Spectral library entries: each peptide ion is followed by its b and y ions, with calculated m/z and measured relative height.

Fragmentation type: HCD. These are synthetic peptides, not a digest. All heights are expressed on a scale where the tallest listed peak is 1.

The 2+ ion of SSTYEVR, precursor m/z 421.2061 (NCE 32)
175.071;0.23 b2
175.119;0.34 y1
274.187;0.84 y2
283.650;0.12 y4++
334.174;0.03 y5++
403.230;0.76 y3
566.293;1.00 y4
667.341;0.90 y5
754.373;0.13 y6

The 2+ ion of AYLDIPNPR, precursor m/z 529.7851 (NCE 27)
235.108;0.59 b2
272.172;0.04 y2
298.679;0.03 y5++
348.192;0.10 b3
386.215;0.02 y3
412.735;0.04 y7++
463.219;0.25 b4
483.267;1.00 y4
494.267;0.01 y8++
576.303;0.05 b5
596.352;0.38 y5
711.378;0.74 y6
824.462;0.64 y7

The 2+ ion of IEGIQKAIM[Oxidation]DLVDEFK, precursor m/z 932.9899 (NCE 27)
147.113;0.90 y1
243.134;0.31 b2
294.181;0.69 y2
300.155;0.59 b3
423.224;0.45 y3
538.251;0.59 y4
541.298;0.17 b5
637.319;0.17 y5
662.844;0.10 y11++
721.882;0.17 b13++
726.874;0.31 y12++
740.430;0.34 b7
750.403;0.48 y6
811.927;1.00 y14++
853.514;0.17 b8
876.448;0.48 y15++
1012.466;0.24 y8
1125.550;0.28 y9
1196.587;0.48 y10
1228.661;0.17 b11
1324.682;0.34 y11
1452.740;0.17 y12
1571.799;0.17 b14

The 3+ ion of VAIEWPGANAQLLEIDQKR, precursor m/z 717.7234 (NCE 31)
171.113;0.12 b2
175.119;0.07 y1
284.197;0.07 b3
303.214;0.01 y2
413.239;0.08 b4
431.272;0.07 y3
546.299;0.06 y4
599.319;0.03 b5
659.383;0.05 y5
664.370;0.02 y11++
699.889;0.03 y12++
728.399;0.05 y13++
776.926;1.00 y14++
788.426;0.11 y6
869.965;0.23 y15++
901.510;0.12 y7
934.487;0.04 y16++
991.029;0.01 y17++
1014.594;0.08 y8
1142.653;0.06 y9
1213.690;0.03 y10
1327.733;0.03 y11
1455.791;0.01 y13
1552.844;0.01 y14

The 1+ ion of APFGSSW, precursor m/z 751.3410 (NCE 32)
169.097;1.00 b2
205.097;0.51 y1
292.129;0.62 y2
316.166;0.41 b3
373.187;0.39 b4
379.161;0.20 y3
436.183;0.08 y4
460.219;0.26 b5
583.251;0.26 y5

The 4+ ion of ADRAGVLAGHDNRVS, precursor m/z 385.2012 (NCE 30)
106.050;0.03 y1
172.090;0.02 b3++
187.071;0.02 b2
205.118;0.01 y2
236.119;0.01 b5++
238.135;0.02 y4++
323.502;0.02 y9+++
343.172;0.14 b3
361.219;0.02 y3
364.178;0.83 y6++
392.688;0.63 y7++
393.195;0.22 b12+++
414.210;0.06 b4
428.207;1.00 y8++
451.244;0.09 y13+++
471.231;0.75 b5
475.262;0.37 y4
484.749;0.42 y9++
489.587;0.28 y14+++
534.283;0.01 y10++
570.299;0.45 b6
590.289;0.54 y5
683.383;0.03 b7
727.348;0.08 y6
784.370;0.19 y7
855.407;0.11 y8

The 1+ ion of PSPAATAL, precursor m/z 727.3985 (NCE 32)
185.092;0.16 b2
203.139;0.07 y2
282.145;0.06 b3
353.182;0.46 b4
375.224;0.08 y4
424.219;0.61 b5
525.267;0.26 b6
543.314;1.00 y6
596.304;0.23 b7
630.346;0.09 y7

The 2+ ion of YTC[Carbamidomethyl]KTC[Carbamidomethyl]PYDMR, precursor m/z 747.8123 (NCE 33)
175.119;0.10 y1
265.118;0.08 b2
306.159;1.00 y2
421.186;0.05 y3
425.149;0.05 b3
535.742;0.10 y8++
553.244;0.05 b4
584.250;0.02 y4
615.757;0.23 y9++
654.292;0.08 b5
666.281;0.15 y10++
681.302;0.41 y5
814.322;0.06 b6
841.333;0.40 y6
942.381;0.78 y7
1070.476;0.28 y8
1074.438;0.01 b8
1189.465;0.08 b9
1230.506;0.22 y9
1331.554;0.03 y10